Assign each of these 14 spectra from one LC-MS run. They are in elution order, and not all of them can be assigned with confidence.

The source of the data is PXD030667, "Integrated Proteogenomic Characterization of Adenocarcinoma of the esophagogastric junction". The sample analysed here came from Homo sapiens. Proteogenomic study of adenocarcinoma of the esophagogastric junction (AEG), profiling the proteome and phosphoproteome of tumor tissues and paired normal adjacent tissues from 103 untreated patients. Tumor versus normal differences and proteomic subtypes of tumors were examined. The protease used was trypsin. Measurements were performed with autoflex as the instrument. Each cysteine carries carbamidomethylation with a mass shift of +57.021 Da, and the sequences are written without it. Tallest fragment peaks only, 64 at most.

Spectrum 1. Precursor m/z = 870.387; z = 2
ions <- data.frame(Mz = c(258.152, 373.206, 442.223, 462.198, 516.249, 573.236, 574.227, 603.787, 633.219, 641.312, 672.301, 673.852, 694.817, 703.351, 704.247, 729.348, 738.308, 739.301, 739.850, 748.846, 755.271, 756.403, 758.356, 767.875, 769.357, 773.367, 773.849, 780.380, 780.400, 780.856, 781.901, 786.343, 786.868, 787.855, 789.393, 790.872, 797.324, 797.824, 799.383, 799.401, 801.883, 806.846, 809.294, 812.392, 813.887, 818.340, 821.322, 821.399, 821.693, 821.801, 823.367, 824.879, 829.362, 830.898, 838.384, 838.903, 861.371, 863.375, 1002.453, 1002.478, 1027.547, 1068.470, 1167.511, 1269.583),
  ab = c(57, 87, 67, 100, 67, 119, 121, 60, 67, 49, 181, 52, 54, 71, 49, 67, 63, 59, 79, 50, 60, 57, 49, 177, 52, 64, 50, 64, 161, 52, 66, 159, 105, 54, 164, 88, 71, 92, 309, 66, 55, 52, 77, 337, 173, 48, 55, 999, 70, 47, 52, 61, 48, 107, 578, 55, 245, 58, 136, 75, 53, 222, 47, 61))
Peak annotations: {"373.206": "y3+", "738.308": "y6+", "1068.470": "y9+", "786.343": "y13++", "573.236": "b5+", "672.301": "b6+", "1002.478": "b9+", "797.324": "b14++", "442.223": "y4-H3PO4+", "1269.583": "b12-H3PO4+", "821.399": "parent-H3PO4++", "838.384": "parent-CH4SO++", "861.371": "parent-H2O++", "797.824": "b14++ isotope"}
Rank 1: PAM(+15.99)EQVSSRPTS(+79.97)PEK
Posterior probability: 55%

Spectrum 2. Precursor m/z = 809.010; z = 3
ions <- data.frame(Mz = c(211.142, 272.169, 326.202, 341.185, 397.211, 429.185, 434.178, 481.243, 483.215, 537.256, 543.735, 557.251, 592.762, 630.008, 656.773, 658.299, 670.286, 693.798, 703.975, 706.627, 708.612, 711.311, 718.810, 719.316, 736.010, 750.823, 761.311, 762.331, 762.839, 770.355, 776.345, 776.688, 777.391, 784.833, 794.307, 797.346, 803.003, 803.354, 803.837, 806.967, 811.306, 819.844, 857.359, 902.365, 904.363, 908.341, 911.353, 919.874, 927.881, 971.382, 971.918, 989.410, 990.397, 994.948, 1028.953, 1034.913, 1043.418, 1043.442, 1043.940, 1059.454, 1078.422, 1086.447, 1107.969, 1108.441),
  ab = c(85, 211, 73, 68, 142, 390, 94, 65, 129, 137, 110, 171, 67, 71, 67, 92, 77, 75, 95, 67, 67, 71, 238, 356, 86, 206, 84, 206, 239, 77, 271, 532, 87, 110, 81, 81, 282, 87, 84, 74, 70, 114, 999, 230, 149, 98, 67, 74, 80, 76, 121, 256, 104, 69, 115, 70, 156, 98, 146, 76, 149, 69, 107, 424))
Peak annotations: {"272.169": "y2+", "857.359": "y7+", "429.185": "y7++", "557.251": "y10++", "670.286": "y12++", "718.810": "y13++", "762.331": "y14++", "819.844": "y15++", "927.881": "y17++", "1043.418": "y20++", "211.142": "b2+", "397.211": "b4+", "658.299": "b7+", "902.365": "b9+", "989.410": "b10+", "1086.447": "b11+", "341.185": "y3-H3PO4+", "911.353": "y8-NH3+", "1034.913": "y20-NH3++", "971.382": "b10-H2O+", "776.345": "parent-H3PO4+++", "803.003": "parent-H2O+++", "483.215": "PEGQA internal", "719.316": "y13++ isotope", "762.839": "y14++ isotope"}
Rank 1: PLEGSSSEDSPPEGQAPPSHS(+79.97)PR
Posterior probability: 90%
Runners-up: PLEGSSSEDSPPEGQAPPS(+79.97)HSPR [5%]
Positional isomers that this scan does not fully resolve.

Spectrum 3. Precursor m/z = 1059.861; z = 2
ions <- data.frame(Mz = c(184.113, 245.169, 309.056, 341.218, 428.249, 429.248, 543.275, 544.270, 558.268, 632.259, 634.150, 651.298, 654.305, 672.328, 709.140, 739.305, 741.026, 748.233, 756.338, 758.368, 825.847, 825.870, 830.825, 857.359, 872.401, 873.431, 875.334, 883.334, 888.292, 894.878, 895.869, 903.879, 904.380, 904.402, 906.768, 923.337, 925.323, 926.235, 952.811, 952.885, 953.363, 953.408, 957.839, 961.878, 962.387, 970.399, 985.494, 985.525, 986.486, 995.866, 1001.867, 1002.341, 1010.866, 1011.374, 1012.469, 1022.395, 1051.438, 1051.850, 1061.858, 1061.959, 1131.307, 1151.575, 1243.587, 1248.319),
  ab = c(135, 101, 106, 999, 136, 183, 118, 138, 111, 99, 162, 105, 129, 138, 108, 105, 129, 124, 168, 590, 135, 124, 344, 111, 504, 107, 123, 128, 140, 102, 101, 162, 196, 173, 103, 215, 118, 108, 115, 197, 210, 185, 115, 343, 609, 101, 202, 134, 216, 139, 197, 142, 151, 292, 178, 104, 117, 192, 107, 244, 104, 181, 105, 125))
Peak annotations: {"341.218": "y3+", "428.249": "y4+", "543.275": "y5+", "758.368": "y7+", "872.401": "y8+", "985.494": "y9+", "1243.587": "y11+", "709.140": "b6+", "654.305": "y6-NH3+", "1010.866": "parent-H3PO4++", "1011.374": "parent-H3PO4++ isotope"}
Rank 1: S(+79.97)ASS(+79.97)DTS(+79.97)EELNSQDSPPK
Posterior probability: 20%
Runners-up: S(+79.97)AS(+79.97)SDTS(+79.97)EELNSQDSPPK [15%]; SAS(+79.97)S(+79.97)DTS(+79.97)EELNSQDSPPK [15%]; SASS(+79.97)DT(+79.97)S(+79.97)EELNSQDSPPK [5%]
Positional isomers that this scan does not fully resolve.

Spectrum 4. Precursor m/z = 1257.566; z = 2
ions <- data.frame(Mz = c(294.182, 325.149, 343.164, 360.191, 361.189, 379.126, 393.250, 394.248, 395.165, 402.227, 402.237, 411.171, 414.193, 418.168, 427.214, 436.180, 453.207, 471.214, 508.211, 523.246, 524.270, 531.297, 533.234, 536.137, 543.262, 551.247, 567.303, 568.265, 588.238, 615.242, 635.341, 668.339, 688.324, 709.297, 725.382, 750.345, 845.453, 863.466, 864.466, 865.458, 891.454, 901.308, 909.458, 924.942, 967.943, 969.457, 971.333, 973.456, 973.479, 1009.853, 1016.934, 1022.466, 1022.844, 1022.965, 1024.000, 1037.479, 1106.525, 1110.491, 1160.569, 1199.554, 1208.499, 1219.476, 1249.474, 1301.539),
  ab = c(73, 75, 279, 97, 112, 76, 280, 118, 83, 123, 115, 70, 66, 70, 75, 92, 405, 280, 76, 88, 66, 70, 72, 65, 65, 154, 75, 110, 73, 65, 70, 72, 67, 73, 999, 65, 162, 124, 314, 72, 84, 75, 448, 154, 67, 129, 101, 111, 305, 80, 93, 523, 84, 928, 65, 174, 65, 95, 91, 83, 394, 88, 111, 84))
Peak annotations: {"402.237": "y4+", "725.382": "y7+", "909.458": "y9+", "1022.466": "y20++", "343.164": "b4+", "471.214": "b5+", "568.265": "b6+", "863.466": "b9+", "891.454": "y9-H2O+", "924.942": "y19-H3PO4++", "973.479": "y20-H3PO4++", "325.149": "b4-H2O+", "453.207": "b5-H2O+", "551.247": "b6-NH3+", "845.453": "b9-H2O+", "294.182": "PPV internal", "393.250": "PPVV internal", "1022.965": "y20++ isotope"}
Rank 1: SGPTQPPVVSSTNEGS(+79.97)PSPPEPTGK
Posterior probability: 80%
Runners-up: SGPTQPPVVSS(+79.97)TNEGSPSPPEPTGK [5%]
Positional isomers that this scan does not fully resolve.

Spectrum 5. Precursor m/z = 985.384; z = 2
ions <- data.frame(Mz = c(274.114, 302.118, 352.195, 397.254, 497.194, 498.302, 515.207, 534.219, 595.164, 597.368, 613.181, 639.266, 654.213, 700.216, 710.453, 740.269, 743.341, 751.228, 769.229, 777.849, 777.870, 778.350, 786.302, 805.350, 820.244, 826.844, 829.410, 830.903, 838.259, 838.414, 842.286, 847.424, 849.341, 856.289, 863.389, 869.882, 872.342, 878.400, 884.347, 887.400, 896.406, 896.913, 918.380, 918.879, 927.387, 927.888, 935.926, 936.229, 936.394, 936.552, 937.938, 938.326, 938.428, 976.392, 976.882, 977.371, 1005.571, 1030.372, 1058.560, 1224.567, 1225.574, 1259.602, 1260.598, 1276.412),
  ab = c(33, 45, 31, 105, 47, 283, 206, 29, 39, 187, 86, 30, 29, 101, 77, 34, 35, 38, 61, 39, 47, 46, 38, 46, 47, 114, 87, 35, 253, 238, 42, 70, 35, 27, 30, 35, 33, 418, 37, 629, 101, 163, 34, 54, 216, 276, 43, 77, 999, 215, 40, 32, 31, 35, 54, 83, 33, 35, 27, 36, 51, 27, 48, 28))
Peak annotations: {"397.254": "y3+", "498.302": "y4+", "597.368": "y5+", "710.453": "y6+", "936.552": "y8+", "743.341": "y12++", "826.844": "y13++", "884.347": "y14++", "613.181": "b5+", "700.216": "b6+", "1005.571": "y9-H3PO4+", "1259.602": "y11-H3PO4+", "777.849": "y13-H3PO4++", "515.207": "b5-H3PO4+", "769.229": "b7-H3PO4+", "936.229": "b8-H3PO4+", "936.394": "parent-H3PO4++", "976.392": "parent-H2O++", "976.882": "parent-NH3++", "352.195": "THL internal", "778.350": "y13-H3PO4++ isotope"}
Rank 1: SDDS(+79.97)KSS(+79.97)S(+79.97)PELVTHLK
Posterior probability: 95%

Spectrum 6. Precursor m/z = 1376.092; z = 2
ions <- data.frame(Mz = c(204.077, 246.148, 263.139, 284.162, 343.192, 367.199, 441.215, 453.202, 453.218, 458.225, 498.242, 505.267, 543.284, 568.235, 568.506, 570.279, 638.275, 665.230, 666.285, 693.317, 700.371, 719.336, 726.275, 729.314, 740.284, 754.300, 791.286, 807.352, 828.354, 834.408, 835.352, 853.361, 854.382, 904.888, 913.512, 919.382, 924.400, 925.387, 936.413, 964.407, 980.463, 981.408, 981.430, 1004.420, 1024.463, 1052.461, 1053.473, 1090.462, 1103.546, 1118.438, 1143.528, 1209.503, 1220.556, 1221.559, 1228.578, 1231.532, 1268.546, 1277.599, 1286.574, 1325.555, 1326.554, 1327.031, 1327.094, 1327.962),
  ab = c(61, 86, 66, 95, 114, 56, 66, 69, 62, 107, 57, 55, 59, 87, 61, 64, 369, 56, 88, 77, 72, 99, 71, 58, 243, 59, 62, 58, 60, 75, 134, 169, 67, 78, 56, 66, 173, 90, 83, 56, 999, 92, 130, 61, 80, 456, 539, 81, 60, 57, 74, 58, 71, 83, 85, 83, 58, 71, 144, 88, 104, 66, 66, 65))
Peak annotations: {"246.148": "y2+", "343.192": "y3+", "458.225": "y4+", "980.463": "y9+", "1277.599": "y12+", "453.202": "b4+", "568.235": "b5+", "740.284": "b7+", "853.361": "b8+", "924.400": "b9+", "981.430": "b10+", "1052.461": "b11+", "1220.556": "b13+", "835.352": "b8-H2O+", "1024.463": "a11+", "1327.094": "parent-H3PO4++", "638.275": "PPAEQD internal", "1053.473": "b11+ isotope", "1221.559": "b13+ isotope"}
Rank 1: SHVEDGDIAGAPASS(+79.97)PEAPPAEQDPVQ
Posterior probability: 70%
Runners-up: SHVEDGDIAGAPAS(+79.97)SPEAPPAEQDPVQ [25%]
Positional isomers that this scan does not fully resolve.

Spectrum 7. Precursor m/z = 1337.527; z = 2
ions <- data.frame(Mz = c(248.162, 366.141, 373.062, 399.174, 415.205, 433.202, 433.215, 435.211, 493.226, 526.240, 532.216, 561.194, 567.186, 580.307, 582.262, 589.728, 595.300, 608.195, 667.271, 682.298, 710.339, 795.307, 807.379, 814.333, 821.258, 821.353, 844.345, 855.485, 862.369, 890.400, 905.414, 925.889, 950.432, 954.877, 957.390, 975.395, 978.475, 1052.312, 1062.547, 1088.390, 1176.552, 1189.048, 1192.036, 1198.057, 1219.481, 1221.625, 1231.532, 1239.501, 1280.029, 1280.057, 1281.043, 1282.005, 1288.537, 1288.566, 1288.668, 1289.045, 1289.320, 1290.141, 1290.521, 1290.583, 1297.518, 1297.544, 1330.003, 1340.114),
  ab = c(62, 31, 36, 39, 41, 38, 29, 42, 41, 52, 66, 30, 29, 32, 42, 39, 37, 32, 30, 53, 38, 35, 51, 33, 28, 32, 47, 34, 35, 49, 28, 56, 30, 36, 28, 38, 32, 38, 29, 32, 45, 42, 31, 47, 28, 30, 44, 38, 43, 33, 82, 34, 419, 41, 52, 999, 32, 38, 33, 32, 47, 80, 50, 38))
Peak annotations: {"433.202": "y3+", "975.395": "y7+", "532.216": "b4+", "1239.501": "b10+", "795.307": "y6-NH3+", "957.390": "y7-H2O+", "1288.537": "parent-H3PO4++", "1289.045": "parent-H3PO4++ isotope"}
Rank 1: REMDES(+79.97)LANLSEDEYYSEEER
Posterior probability: 30%
Runners-up: REMDESLANLS(+79.97)EDEYYSEEER [20%]
Positional isomers that this scan does not fully resolve.

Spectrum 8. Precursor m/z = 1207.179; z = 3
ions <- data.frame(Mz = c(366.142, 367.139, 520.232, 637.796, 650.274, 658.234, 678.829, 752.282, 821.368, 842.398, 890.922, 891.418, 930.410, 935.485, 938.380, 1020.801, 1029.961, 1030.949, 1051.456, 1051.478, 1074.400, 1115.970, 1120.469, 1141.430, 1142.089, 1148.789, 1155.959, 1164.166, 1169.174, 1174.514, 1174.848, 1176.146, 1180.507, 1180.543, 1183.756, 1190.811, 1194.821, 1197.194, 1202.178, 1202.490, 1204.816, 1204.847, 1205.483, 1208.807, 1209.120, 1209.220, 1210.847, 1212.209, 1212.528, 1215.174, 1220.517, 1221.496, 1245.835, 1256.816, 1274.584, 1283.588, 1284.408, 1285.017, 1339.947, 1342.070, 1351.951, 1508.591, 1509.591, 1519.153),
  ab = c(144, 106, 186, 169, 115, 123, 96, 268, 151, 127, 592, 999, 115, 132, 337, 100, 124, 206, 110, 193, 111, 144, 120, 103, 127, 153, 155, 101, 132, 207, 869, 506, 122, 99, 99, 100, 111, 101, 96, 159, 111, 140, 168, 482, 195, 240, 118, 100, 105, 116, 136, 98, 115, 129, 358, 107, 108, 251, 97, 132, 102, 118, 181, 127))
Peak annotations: {"520.232": "y4+", "821.368": "y7+", "1274.584": "y11+", "637.796": "y11++", "842.398": "y15++", "890.922": "y16++", "1029.961": "y18++", "1120.469": "y19++", "1285.017": "y22++", "752.282": "b7+", "938.380": "b9+", "1051.478": "b10+", "1174.514": "parent-H3PO4+++", "891.418": "y16++ isotope"}
Rank 1: APVSS(+79.97)TESVIQSNT(+79.97)PT(+79.97)PPPSQPLNETAEEESR
Posterior probability: 30%
Runners-up: APVS(+79.97)STESVIQSNT(+79.97)PT(+79.97)PPPSQPLNETAEEESR [25%]; APVSST(+79.97)ESVIQSNT(+79.97)PT(+79.97)PPPSQPLNETAEEESR [10%]; APVSSTES(+79.97)VIQSNT(+79.97)PT(+79.97)PPPSQPLNETAEEESR [5%]
Positional isomers that this scan does not fully resolve.

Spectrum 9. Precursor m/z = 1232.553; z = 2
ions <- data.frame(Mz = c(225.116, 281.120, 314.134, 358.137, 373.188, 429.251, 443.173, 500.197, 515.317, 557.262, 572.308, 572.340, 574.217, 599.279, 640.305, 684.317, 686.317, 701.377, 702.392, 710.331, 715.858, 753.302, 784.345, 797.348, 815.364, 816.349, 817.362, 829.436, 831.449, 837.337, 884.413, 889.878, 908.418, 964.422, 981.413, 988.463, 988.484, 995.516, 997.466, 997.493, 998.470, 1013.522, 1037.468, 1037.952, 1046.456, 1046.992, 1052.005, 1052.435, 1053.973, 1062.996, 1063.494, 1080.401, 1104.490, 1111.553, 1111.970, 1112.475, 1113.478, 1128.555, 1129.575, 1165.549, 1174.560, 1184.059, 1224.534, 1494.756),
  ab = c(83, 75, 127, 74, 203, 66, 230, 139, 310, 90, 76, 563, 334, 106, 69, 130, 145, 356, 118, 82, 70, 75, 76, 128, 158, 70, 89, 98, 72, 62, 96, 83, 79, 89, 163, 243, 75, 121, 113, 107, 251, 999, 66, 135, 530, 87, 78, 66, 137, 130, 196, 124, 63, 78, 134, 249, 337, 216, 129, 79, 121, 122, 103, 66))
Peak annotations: {"515.317": "y5+", "572.340": "y6+", "701.377": "y7+", "829.436": "y8+", "1013.522": "y10+", "1128.555": "y11+", "1046.456": "y20++", "1111.970": "y21++", "373.188": "b3+", "599.279": "b5+", "686.317": "b6+", "815.364": "b7+", "995.516": "y10-H2O+", "1494.756": "y15-H3PO4+", "884.413": "y18-H3PO4++", "997.466": "y20-H3PO4++", "1037.468": "y20-H2O++", "1037.952": "y20-NH3++", "1062.996": "y21-H3PO4++", "797.348": "b7-H2O+", "314.134": "PES internal", "443.173": "PESE internal", "500.197": "PESEG internal", "1063.494": "y21-H3PO4++ isotope", "1112.475": "y21++ isotope"}
Rank 1: LQMPESEGPSS(+79.97)LDPSQEGPTGLK
Posterior probability: 50%
Runners-up: LQMPESEGPS(+79.97)SLDPSQEGPTGLK [45%]
Positional isomers that this scan does not fully resolve.

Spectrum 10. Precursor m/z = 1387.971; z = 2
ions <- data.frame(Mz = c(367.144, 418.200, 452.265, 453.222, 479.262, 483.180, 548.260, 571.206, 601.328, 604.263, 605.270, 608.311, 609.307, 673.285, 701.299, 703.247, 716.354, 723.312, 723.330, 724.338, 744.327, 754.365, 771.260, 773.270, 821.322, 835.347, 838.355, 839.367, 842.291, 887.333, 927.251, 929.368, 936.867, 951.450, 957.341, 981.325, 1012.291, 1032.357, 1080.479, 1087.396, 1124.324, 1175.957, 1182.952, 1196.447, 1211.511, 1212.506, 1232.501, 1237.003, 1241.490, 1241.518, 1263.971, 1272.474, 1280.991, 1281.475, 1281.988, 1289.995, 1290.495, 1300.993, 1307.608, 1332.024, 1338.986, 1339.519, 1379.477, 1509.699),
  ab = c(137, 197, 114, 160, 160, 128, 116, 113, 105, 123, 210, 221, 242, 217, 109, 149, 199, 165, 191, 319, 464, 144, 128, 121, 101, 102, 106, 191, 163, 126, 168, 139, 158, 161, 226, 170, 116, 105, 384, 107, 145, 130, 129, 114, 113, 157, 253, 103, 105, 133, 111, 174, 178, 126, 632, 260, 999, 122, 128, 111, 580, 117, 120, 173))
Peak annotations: {"418.200": "y4+", "604.263": "y6+", "771.260": "y7+", "842.291": "y8+", "957.341": "y9+", "1124.324": "y10+", "479.262": "b4+", "608.311": "b5+", "723.330": "b6+", "838.355": "b7+", "951.450": "b8+", "1080.479": "b9+", "1211.511": "b10+", "673.285": "y7-H3PO4+", "744.327": "y8-H3PO4+", "1338.986": "parent-H3PO4++", "1379.477": "parent-NH3++", "1212.506": "b10+ isotope"}
Rank 1: IHDLEDDLEMSS(+79.97)DAS(+79.97)DAS(+79.97)GEEGGR
Posterior probability: 55%
Runners-up: IHDLEDDLEMS(+79.97)S(+79.97)DASDAS(+79.97)GEEGGR [20%]; IHDLEDDLEMS(+79.97)SDAS(+79.97)DAS(+79.97)GEEGGR [20%]
Positional isomers that this scan does not fully resolve.

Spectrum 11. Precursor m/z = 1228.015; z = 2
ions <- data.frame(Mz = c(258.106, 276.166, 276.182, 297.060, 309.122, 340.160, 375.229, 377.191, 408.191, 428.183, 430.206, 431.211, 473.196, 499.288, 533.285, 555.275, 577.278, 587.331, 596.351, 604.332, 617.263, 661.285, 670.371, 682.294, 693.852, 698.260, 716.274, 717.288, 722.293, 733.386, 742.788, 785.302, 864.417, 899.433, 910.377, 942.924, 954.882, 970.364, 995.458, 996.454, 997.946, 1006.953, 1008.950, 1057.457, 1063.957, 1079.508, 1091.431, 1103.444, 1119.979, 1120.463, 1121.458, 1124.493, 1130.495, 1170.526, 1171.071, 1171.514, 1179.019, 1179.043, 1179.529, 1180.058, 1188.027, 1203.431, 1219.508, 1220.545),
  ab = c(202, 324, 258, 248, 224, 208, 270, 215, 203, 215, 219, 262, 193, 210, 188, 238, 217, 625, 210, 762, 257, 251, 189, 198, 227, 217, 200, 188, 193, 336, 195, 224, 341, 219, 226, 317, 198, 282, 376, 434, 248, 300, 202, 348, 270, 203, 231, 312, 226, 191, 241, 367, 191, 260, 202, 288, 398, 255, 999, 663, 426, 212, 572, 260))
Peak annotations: {"604.332": "y6+", "733.386": "y7+", "864.417": "y8+", "995.458": "y9+", "1124.493": "y10+", "1119.979": "y20++", "473.196": "b5+", "716.274": "b7+", "499.288": "y5-H2O+", "1220.545": "y11-NH3+", "942.924": "y17-H3PO4++", "1006.953": "y19-H3PO4++", "698.260": "b7-H2O+", "785.302": "b8-H3PO4+", "1120.463": "b11-H3PO4+", "1179.019": "parent-H3PO4++", "1219.508": "parent-NH3++", "996.454": "y9+ isotope", "1121.458": "b11-H3PO4+ isotope", "1179.529": "parent-H3PO4++ isotope"}
Rank 1: SEQGAQDS(+79.97)PTHLEMMESELAGK
Posterior probability: 50%
Runners-up: SEQGAQDSPT(+79.97)HLEMMESELAGK [30%]; S(+79.97)EQGAQDSPTHLEMMESELAGK [20%]
Positional isomers that this scan does not fully resolve.

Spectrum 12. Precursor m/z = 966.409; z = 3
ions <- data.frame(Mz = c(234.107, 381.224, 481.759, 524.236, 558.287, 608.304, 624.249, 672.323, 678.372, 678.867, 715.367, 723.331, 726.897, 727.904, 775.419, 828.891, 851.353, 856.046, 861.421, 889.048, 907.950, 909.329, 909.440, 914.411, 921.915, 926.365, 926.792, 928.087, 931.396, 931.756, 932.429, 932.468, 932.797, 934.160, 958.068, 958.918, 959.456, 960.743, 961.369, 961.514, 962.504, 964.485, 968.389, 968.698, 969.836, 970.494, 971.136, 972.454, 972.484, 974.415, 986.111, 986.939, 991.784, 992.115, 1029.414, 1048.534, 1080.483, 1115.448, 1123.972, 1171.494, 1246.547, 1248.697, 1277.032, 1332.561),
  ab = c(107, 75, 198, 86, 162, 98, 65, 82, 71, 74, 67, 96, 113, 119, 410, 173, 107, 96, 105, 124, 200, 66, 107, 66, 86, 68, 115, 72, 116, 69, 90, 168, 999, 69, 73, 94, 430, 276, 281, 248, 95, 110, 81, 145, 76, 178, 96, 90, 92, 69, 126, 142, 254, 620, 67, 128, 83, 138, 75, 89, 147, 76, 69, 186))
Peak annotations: {"234.107": "y2+", "558.287": "y5+", "672.323": "y6+", "926.365": "y8+", "828.891": "b13++", "921.915": "b15++", "1332.561": "b22++", "909.329": "y8-NH3+", "986.939": "y18-H3PO4++", "960.743": "parent-NH3+++"}
Rank 1: FHINWEDNTEKLEDAESS(+79.97)NPNLQS
Posterior probability: 40%
Runners-up: FHINWEDNTEKLEDAES(+79.97)SNPNLQS [35%]
Positional isomers that this scan does not fully resolve.

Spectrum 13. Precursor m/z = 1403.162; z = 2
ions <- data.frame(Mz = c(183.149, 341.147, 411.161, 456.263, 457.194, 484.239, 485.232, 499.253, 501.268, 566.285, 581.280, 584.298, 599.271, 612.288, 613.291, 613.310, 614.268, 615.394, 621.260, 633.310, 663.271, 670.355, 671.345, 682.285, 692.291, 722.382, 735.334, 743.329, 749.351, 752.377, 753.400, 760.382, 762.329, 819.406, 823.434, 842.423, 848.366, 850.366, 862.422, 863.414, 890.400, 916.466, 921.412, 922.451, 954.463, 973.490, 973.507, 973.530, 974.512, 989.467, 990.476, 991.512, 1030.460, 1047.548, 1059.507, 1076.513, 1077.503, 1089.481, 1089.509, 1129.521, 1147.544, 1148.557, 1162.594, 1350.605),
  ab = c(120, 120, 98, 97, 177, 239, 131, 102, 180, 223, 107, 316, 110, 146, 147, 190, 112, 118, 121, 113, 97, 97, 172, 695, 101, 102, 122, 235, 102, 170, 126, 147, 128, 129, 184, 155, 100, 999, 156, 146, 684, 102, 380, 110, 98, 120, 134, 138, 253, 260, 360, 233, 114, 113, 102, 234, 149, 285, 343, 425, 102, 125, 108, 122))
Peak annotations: {"411.161": "y3+", "682.285": "y6+", "850.366": "y8+", "921.412": "y9+", "1089.509": "y11+", "484.239": "b5+", "612.288": "b6+", "743.329": "b7+", "890.400": "b8+", "989.467": "b9+", "1076.513": "b10+", "1147.544": "b11+", "584.298": "y6-H3PO4+", "823.434": "y9-H3PO4+", "991.512": "y11-H3PO4+", "1129.521": "b11-H2O+", "183.149": "a2+", "499.253": "PVNST internal", "1148.557": "b11+ isotope"}
Rank 1: PISADQMFVSAPVNSTAPAAPAPSSS(+79.97)PK
Posterior probability: 85%

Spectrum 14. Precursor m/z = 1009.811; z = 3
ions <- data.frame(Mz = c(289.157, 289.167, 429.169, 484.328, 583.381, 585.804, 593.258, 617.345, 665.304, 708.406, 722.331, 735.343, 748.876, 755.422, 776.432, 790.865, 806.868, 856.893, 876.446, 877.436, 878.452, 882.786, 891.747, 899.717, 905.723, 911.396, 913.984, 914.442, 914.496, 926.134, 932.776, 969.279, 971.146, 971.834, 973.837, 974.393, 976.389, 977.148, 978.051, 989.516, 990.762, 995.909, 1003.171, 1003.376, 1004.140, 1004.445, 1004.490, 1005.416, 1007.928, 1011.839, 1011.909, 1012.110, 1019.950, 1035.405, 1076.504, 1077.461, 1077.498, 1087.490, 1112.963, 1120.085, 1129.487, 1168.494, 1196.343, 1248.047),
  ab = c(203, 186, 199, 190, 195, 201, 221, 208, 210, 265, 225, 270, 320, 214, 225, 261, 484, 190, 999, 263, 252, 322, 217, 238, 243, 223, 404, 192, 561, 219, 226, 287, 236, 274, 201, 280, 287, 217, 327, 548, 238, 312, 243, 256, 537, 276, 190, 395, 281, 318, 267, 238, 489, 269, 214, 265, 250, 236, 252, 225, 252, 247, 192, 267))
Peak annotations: none
Rank 1: no confident match